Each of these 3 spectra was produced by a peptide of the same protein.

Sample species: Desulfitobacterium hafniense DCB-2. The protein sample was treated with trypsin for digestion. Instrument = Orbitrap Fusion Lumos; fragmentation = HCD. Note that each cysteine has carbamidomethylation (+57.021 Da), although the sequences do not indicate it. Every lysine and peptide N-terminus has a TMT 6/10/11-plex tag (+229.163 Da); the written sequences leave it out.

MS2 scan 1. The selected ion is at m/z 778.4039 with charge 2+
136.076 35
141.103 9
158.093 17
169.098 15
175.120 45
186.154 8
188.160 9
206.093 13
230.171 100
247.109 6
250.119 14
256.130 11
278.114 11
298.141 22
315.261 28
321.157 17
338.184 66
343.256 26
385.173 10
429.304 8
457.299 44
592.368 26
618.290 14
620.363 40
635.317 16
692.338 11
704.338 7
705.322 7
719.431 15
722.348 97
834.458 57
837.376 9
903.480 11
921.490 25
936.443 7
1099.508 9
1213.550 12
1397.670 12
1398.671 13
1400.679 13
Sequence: LNYVDSPAEYR
Match probability: 99%
Interpreted peaks:
136.076 35 imm Y
141.103 9 int(PA-CO)
158.093 17 y1-NH3
169.098 15 int(PA)
175.120 45 y1
186.154 8 ?
188.160 9 ?
206.093 13 ?
230.171 100 tag ion
247.109 6 ?
250.119 14 int(NY-CO)
256.130 11 int(SPA)
278.114 11 int(NY)
298.141 22 int(PAE)
315.261 28 a1
321.157 17 y2-NH3
338.184 66 y2
343.256 26 b1
385.173 10 int(SPAE)
429.304 8 a2
457.299 44 b2
592.368 26 a3
618.290 14 y5-NH3
620.363 40 b3
635.317 16 y5
692.338 11 ?
704.338 7 y6-H2O
705.322 7 y6-NH3
719.431 15 b4
722.348 97 y6
834.458 57 b5
837.376 9 y7
903.480 11 b6-H2O
921.490 25 b6
936.443 7 y8
1099.508 9 y9
1213.550 12 y10
1397.670 12 ?
1398.671 13 ?
1400.679 13 ?

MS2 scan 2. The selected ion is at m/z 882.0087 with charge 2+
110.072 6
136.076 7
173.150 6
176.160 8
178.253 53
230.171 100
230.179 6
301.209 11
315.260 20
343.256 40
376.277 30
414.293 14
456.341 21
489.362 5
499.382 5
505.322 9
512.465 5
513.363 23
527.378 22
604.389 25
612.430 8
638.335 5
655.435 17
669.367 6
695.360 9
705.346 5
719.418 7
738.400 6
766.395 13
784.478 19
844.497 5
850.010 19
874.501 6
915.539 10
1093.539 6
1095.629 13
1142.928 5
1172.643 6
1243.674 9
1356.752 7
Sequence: ILAQEM(ox)LDVEK
Match probability: 99%
Interpreted peaks:
110.072 6 ?
136.076 7 ?
173.150 6 ?
176.160 8 ?
178.253 53 ?
230.171 100 tag ion
230.179 6 ?
301.209 11 ?
315.260 20 a1
343.256 40 b1
376.277 30 y1
414.293 14 ?
456.341 21 b2
489.362 5 ?
499.382 5 a3
505.322 9 y2
512.465 5 ?
513.363 23 ?
527.378 22 b3
604.389 25 y3
612.430 8 ?
638.335 5 ?
655.435 17 b4
669.367 6 ?
695.360 9 ?
705.346 5 ?
719.418 7 y4
738.400 6 ?
766.395 13 ?
784.478 19 b5
844.497 5 ?
850.010 19 precursor-CH4SO 2+
874.501 6 ?
915.539 10 y6-CH4SO
1093.539 6 ?
1095.629 13 b8-CH4SO
1142.928 5 ?
1172.643 6 y8-CH4SO
1243.674 9 y9-CH4SO
1356.752 7 ?
Probably co-isolated: GTSYGAPTEIETECAEEVIK, 3+, precursor 881.45. Ions: 489.362 is y2 | 638.335 is b4 | 695.360 is b5 | 766.395 is b6 | 1093.539 is b9

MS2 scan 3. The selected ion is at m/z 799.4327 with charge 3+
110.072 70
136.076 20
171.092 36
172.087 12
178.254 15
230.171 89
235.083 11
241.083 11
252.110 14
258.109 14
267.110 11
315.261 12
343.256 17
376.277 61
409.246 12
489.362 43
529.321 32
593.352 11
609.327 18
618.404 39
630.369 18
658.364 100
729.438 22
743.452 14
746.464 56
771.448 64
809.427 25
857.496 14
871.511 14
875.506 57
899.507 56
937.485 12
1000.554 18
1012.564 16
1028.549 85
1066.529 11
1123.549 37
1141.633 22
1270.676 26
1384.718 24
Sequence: LGEELQELENHEQELK
Match probability: 99%
Interpreted peaks:
110.072 70 imm H
136.076 20 ?
171.092 36 ?
172.087 12 ?
178.254 15 ?
230.171 89 tag ion
235.083 11 ?
241.083 11 ?
252.110 14 int(NH)
258.109 14 int(QE)
267.110 11 int(HE)
315.261 12 a1
343.256 17 b1
376.277 61 y1
409.246 12 ?
489.362 43 y2
529.321 32 b3
593.352 11 ?
609.327 18 ?
618.404 39 y3
630.369 18 a4
658.364 100 b4
729.438 22 y4-NH3
743.452 14 a5
746.464 56 y4
771.448 64 b5
809.427 25 ?
857.496 14 y5-H2O
871.511 14 a6
875.506 57 y5
899.507 56 b6
937.485 12 ?
1000.554 18 a7
1012.564 16 y6
1028.549 85 b7
1066.529 11 ?
1123.549 37 ?
1141.633 22 b8
1270.676 26 b9
1384.718 24 b10

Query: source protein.
Uncharacterized protein (Dhaf_2679, B8FW93).

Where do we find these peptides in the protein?
LGEELQELENHEQELK (54-69), ILAQEMLDVEK (71-81), LNYVDSPAEYR (138-148).

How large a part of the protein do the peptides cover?
38 of 337 residues, which is 11%.